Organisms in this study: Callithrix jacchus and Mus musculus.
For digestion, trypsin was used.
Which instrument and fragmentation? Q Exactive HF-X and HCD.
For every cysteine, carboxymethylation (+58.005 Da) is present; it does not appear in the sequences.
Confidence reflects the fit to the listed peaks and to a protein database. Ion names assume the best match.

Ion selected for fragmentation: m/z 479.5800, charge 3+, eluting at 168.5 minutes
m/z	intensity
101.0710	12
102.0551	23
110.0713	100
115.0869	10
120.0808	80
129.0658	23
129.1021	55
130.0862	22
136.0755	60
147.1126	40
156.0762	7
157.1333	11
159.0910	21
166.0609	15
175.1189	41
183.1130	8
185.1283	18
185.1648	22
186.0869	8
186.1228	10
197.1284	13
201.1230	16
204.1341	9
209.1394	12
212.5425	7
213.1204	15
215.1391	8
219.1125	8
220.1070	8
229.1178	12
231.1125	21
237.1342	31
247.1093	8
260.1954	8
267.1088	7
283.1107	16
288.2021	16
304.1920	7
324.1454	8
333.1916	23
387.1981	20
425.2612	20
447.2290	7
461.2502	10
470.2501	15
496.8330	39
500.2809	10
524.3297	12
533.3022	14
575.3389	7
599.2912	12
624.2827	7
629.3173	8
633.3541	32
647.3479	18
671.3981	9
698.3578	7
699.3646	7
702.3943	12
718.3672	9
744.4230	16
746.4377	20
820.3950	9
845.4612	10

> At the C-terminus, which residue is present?
Arginine, i.e. R.

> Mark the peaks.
{"175.1189": "y1", "288.2021": "y2", "425.2612": "y3", "524.3297": "y4", "671.3981": "y5", "237.1342": "b2", "209.1394": "a2", "102.0551": "immonium E", "110.0713": "immonium H", "120.0808": "immonium F"}

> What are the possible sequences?
VHVGDEEFVHLR
Estimated confidence: confident

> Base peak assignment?
The signal at m/z 110.0713 is annotated immonium H: the immonium ion of histidine.

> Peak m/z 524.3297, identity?
At m/z 524.3297: y4, corresponding to the last 4 residues (VHLR), charge 1+.

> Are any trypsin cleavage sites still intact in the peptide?
None.